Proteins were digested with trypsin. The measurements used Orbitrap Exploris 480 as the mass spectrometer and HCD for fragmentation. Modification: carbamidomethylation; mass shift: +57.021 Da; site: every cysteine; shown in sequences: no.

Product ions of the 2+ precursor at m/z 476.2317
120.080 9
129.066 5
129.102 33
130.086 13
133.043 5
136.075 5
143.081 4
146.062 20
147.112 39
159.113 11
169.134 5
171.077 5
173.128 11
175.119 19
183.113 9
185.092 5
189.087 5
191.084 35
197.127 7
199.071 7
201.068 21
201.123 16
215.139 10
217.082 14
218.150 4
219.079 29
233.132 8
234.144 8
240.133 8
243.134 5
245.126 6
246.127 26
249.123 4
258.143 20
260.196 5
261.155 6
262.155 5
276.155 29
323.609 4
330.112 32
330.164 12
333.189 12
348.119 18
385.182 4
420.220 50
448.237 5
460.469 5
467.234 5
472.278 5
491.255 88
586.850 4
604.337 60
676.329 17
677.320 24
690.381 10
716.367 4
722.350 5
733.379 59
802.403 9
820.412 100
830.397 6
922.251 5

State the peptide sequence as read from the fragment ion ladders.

With a charge of 2+, the precursor at m/z 476.2317 amounts to 950.449 Da as a neutral molecule.

Starting from water plus a proton (19.018), the y series reads from the C-terminus:
y1 175.119: +156.101 = R
y3 333.189: +158.070 = possibly A + S, or G + T (order not shown)
y4 420.220: +87.031 = S
y5 491.255: +71.035 = A
y6 604.337: +113.082 = L/I
y7 733.379: +129.042 = E
y8 820.412: +87.033 = S
Subtracting the last y ion from MH+: 131.04 = M

b-ion ladder, read starting at the N-terminus, from a single proton (1.007):
b2 219.079: +218.072 = possibly A + M(+15.99), or M + S (order not shown)
b3 348.119: +129.040 = E

These steps get as far as MSELAS(158.070 Da)R, leaving the gaps open. L = Leu or Ile.

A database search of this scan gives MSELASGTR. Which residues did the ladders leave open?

GT weighs 158.069, for the gap of 158.070.
Its calculated mass is 950.449 Da, and the precursor gives 950.449.

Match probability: 99%
Assigned peaks:
ion	m/z
y8	820.412
y5	491.255
y6	604.337
y7	733.379
y4	420.220
a2	191.084
b3-H2O	330.112
b2	219.079
y5(2+)	246.127
b2-H2O	201.068
y1	175.119
b3	348.119
internal SE	217.082
y3	333.189
internal SEL	330.164
internal EL-CO	215.139
y8-H2O	802.403
internal SE-H2O	199.071
internal SE-CO	189.087
internal EL	243.134